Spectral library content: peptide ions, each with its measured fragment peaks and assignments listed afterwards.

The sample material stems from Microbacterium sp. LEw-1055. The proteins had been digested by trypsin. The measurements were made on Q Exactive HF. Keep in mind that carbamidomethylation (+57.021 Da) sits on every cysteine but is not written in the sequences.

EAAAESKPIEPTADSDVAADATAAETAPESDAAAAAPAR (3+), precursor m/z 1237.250
[254.116,3] b3-H2O
[258.109,3] AAD internal
[270.107,3] AES-H2O internal
[272.125,11] b3
[288.117,3] AES internal
[327.163,4]
[340.188,4] PIE internal
[341.146,5]
[343.164,6] b4
[343.208,31] y3
[345.172,3]
[355.160,3]
[385.169,5] PTAD internal
[412.182,4]
[414.246,24] y4
[472.204,6] b5
[485.284,5] y5
[541.227,6] b6-H2O
[556.317,6] y6
[559.232,4] b6
[571.241,3]
[587.234,9] PTADSD internal
[627.358,4] y7
[687.330,3] b7
[698.390,17] y8
[699.380,4]
[897.463,4] b9
[900.449,5] y10
[926.422,4]
[1026.497,15] b10
[1027.520,3]
[1126.287,4]
[1126.548,100] y12
[1197.584,31] y13
[1198.570,14]
[1298.634,30] y14
[1427.655,14] y15
[1428.675,11]
[1498.701,13] y16
[1569.729,6] y17
[1570.770,5]
Confidence: almost certain

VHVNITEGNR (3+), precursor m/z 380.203
[84.045,17] imm(E-H2O)
[84.081,8]
[86.097,100] imm(L/I)
[110.072,32] imm(H)
[112.087,6] imm(R-NH3)
[129.103,5]
[158.093,5] y1-NH3
[166.061,22]
[175.119,28] y1
[209.139,7] a2
[212.102,6]
[213.843,6]
[220.108,9]
[237.134,59] b2
[262.927,6]
[266.957,15]
[336.204,28] b3
[346.184,39] y3
[450.246,28] b4
[457.214,6] y4-H2O
[475.224,44] y4
[576.270,15] y5
Confidence: almost certain

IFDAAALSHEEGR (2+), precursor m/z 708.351
[120.081,100] imm(F)
[175.120,11] y1
[213.054,13]
[213.074,11]
[232.141,21] y2
[233.165,69] a2
[258.107,15] DAA internal
[261.158,11] b2
[263.102,14] FD internal
[334.139,33] FDA internal
[361.183,12] y3
[376.185,53] b3
[627.289,14] y5
[714.314,62] y6
[827.401,53] y7
[898.439,50] y8
[969.477,52] y9
[1155.527,41] y11
Confidence: almost certain